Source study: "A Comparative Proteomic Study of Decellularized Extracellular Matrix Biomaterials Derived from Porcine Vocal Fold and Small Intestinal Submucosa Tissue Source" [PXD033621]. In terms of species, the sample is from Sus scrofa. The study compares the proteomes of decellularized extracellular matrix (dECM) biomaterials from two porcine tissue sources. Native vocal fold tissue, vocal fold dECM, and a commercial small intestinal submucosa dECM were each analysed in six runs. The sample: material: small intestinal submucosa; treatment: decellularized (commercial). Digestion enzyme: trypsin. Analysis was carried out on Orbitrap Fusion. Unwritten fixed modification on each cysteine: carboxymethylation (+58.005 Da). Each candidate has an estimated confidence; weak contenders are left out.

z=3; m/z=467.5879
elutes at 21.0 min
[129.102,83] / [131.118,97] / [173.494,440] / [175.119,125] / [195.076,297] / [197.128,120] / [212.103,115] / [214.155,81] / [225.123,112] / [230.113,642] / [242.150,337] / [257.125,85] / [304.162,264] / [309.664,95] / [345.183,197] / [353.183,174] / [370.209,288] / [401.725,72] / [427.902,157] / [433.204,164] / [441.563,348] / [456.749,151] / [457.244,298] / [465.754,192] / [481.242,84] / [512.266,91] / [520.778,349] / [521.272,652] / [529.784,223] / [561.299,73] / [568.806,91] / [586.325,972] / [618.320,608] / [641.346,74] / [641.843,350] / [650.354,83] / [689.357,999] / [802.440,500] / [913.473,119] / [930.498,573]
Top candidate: TQLQQIAGKEER, near certain, 99%
PTMs: none | Chemical formula: C58H101N19O21 | Calculated mass: 1399.7419 Da | Precursor mass error: -0.1 ppm | Bonds covered: 11 of 11 | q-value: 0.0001 | Observed mass: 1399.742 Da
Ion assignments:
y1 175.119
b2-H2O 212.103
internal QL-CO 214.155
b2 230.113
internal QL 242.150
internal QQ 257.125
y2 304.162
y5 2+ 309.664
y6 2+ 345.183
internal QLQ 370.209
y7 2+ 401.725
y3 433.204
y8-H2O 2+ 456.749
y8-NH3 2+ 457.244
y8 2+ 465.754
y9-H2O 2+ 520.778
y9-NH3 2+ 521.272
y9 2+ 529.784
y4 561.299
y10 2+ 586.325
y5 618.320
y11-H2O 2+ 641.346
y11-NH3 2+ 641.843
y11 2+ 650.354
y6 689.357
y7 802.440
y8-NH3 913.473
y8 930.498